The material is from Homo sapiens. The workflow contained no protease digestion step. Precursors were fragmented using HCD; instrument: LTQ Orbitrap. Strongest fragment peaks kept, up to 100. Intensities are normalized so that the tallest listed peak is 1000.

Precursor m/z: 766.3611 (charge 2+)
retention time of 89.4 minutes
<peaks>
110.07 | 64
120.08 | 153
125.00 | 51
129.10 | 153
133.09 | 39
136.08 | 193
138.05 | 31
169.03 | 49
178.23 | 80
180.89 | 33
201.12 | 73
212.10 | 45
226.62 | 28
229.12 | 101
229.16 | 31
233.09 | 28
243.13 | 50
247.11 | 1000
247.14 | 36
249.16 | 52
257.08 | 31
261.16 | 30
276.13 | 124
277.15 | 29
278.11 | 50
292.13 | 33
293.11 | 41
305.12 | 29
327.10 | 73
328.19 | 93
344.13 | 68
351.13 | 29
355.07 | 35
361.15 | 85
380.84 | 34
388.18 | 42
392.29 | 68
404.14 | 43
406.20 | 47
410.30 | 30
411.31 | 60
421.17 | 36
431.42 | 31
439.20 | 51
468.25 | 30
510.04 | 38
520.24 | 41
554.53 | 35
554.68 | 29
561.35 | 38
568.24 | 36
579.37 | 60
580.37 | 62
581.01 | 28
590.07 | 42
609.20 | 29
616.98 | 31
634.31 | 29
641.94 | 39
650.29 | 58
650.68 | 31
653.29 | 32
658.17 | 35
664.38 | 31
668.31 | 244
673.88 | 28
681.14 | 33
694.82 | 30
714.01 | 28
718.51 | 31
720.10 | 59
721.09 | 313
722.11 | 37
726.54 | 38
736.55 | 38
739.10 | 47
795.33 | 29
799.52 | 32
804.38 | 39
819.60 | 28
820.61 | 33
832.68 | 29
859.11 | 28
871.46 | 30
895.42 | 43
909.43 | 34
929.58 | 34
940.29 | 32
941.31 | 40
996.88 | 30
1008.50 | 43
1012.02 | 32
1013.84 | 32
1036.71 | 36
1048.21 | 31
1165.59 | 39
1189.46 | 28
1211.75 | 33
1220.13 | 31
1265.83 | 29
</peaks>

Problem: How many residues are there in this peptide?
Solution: Its length is 12 residues.

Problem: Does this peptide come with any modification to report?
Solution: Negative.

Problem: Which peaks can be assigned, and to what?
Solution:
* 247.11 = y2 +PM
* 361.15 = y3 +N
* 229.12 = b2 +LD
* 328.19 = b3 +V
* 895.42 = b7
* 1008.50 = b8 +L
* 344.13 = y3-17
* 201.12 = a2
* 388.18 = int YEL-18
* 406.20 = int YEL
* 421.17 = int QYE
* 439.20 = int FQY
* 520.24 = int ELYN
* 568.24 = int FQYE
* 120.08 = immonium F
* 136.08 = immonium Y

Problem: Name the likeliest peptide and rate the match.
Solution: LDVFQYELYNPM
Assignment confidence: confident, 99%